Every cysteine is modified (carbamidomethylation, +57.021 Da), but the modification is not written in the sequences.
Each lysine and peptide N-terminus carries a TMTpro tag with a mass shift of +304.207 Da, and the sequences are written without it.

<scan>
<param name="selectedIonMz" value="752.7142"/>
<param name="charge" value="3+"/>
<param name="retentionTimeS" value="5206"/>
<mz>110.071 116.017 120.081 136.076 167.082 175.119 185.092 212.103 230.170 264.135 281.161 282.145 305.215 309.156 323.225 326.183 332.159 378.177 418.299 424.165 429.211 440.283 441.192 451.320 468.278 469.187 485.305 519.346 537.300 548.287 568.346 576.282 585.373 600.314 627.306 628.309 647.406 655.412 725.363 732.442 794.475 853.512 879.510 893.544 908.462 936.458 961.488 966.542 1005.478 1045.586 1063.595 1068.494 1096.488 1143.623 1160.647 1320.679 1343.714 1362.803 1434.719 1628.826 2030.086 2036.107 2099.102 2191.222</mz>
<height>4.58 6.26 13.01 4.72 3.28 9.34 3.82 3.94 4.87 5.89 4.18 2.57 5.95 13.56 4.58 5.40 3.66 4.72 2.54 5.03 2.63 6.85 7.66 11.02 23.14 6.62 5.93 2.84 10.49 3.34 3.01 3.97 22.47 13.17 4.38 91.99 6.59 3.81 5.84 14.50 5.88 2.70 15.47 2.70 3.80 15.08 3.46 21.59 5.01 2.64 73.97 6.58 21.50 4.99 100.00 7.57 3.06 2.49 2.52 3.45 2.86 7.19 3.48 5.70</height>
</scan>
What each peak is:
175.119: y1
585.373: y5
732.442: y6
879.510: y7
966.542: y8
1063.595: y9
1160.647: y10
1320.679: y11
1434.719: y12
1628.826: y14
468.278: b1
628.309: b2
725.363: b3
936.458: b5
1096.488: b6
568.346: y5-NH3
1045.586: y9-H2O
1143.623: y10-NH3
440.283: a1
600.314: a2
908.462: a5
1068.494: a6
167.082: internal PS-H2O
185.092: internal PS
212.103: internal PN
264.135: internal PPS-H2O
282.145: internal PPS
309.156: internal PPN
332.159: internal PSF
429.211: internal PPSF
469.187: internal CPPN
576.282: internal PPSFF
120.081: imm. F
136.076: imm. Y
305.215: intact tag
Likeliest peptide: YCPPNCPPSFFPITVR
Confidence in the match: 99%
Alternatives: none
Theoretical neutral mass: 2255.1192 Da
Cleavages seen: 12 of 15
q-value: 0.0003
Source protein: LIM domain kinase 1 (Limk1, P53669)
Protein positions: 570-585

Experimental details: Sample source (organism): Rattus norvegicus. Sample conditions: material: hippocampus; time: young adult (8 weeks old at start); tmt mix: ethanol gavage and water gavage rats; fraction: 15. Protease for the digest: trypsin. The instrument was Q Exactive HF.